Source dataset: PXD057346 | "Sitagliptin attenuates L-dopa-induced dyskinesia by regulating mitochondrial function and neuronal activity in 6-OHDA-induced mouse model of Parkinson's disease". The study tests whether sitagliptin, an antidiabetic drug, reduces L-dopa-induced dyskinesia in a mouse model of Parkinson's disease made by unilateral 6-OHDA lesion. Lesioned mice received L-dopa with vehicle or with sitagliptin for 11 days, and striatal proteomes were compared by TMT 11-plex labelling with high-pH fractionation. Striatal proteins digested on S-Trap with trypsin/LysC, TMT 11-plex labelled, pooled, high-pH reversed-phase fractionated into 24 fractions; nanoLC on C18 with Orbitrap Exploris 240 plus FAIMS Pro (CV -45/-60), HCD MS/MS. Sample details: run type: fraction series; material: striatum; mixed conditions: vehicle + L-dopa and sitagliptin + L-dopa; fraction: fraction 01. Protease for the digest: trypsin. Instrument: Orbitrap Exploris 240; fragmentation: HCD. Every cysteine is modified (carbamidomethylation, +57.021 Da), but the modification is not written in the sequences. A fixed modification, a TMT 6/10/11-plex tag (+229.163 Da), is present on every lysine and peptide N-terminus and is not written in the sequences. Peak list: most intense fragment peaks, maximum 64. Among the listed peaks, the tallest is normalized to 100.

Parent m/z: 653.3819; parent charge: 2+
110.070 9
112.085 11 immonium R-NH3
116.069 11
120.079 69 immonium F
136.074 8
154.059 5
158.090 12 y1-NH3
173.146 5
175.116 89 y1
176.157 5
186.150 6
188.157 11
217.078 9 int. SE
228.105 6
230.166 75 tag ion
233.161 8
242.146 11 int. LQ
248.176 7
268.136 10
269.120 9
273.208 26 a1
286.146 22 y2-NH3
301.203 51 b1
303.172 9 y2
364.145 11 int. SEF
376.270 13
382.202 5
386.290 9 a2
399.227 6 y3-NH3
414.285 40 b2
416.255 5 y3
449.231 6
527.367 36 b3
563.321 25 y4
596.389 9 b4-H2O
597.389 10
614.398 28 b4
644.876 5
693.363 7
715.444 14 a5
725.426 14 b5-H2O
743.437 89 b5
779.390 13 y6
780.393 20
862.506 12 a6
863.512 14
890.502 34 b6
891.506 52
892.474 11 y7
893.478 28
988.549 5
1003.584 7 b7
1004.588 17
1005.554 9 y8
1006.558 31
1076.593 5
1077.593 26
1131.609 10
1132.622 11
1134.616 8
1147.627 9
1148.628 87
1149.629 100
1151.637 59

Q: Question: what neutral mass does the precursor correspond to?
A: Neutral mass = 2 × (m/z − 1.00728) = 1304.749 Da.

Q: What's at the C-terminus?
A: R (arginine).

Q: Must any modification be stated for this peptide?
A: No, none.

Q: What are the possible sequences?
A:
* ALLSEFLQR, probability 0.99

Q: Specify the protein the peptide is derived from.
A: Cytochrome b5 reductase 4 (Cyb5r4, Q3TDX8), residues 480 to 488.

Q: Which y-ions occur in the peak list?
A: y1, y2, y3, y4, y6, y7 and y8.

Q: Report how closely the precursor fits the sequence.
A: Theoretical m/z 653.3900; mass error -12.5 ppm.